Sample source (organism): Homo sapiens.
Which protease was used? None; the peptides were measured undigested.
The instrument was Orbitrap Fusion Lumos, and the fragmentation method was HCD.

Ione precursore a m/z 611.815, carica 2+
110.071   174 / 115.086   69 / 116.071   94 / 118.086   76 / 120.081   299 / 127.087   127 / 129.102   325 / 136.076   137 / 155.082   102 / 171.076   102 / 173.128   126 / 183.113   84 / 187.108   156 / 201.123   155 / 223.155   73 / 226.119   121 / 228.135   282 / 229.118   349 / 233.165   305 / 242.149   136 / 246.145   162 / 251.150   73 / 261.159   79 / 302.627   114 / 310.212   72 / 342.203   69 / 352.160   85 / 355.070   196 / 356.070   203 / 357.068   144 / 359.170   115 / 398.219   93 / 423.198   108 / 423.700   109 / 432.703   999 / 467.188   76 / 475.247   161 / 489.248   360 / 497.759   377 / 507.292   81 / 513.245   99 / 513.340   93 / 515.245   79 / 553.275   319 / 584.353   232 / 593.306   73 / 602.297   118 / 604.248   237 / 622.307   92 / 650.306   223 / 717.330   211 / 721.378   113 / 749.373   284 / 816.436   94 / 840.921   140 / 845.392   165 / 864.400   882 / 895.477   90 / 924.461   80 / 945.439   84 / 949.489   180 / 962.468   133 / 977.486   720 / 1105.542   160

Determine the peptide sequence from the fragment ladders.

The neutral mass calculated from the precursor m/z 611.815 and charge 2+ is 1221.615 Da.

y series, read from the C-terminus, starting from water plus a proton (19.018):
y1 118.086: +99.068 = V
y2 246.145: +128.059 = Q
y(n) 962.468: +716.323 = an open gap
From the last y ion up to MH+: 260.15 = a gap that may be F + L/I (this step gives no order)

b ladder (N-terminus first), start = proton (1.007):
b2 261.159: +260.152 = a gap that may be F + L/I (this step gives no order)
b3 398.219: +137.060 = H
b4 513.245: +115.026 = D
b5 650.306: +137.061 = H
b6 749.373: +99.067 = V
b7 864.400: +115.027 = D
b8 977.486: +113.086 = L/I
b9 1105.542: +128.056 = Q
From the end of the b ladder to the whole peptide (MH+, less water): 99.07 = V

Result: [gap 260.152]HDHVDLQV, incomplete where a mass is shown. L stands for leucine or isoleucine, which have the same mass.

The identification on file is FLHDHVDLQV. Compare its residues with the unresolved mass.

260.152 Da is FL, whose residues add up to 260.152.
Whole peptide: calculated 1221.614 Da, measured 1221.615.

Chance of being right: 99%
Assigned peaks: imm H 110.071, y1 118.086, imm F 120.081, internal LH-CO 223.155, y2-H2O 228.135, y2-NH3 229.118, a2 233.165, internal LQ 242.149, y2 246.145, internal LH 251.150, b2 261.159, y3-NH3 342.203, internal DHV 352.160, b3 398.219, b7-H2O²⁺ 423.700, b7²⁺ 432.703, internal DHVD 467.188, b8²⁺ 489.248, b4 513.245, b9²⁺ 553.275, a5 622.307, b5 650.306, a6 721.378, b6 749.373, b7 864.400, y8-NH3 945.439, a8 949.489, y8 962.468, b8 977.486, b9 1105.542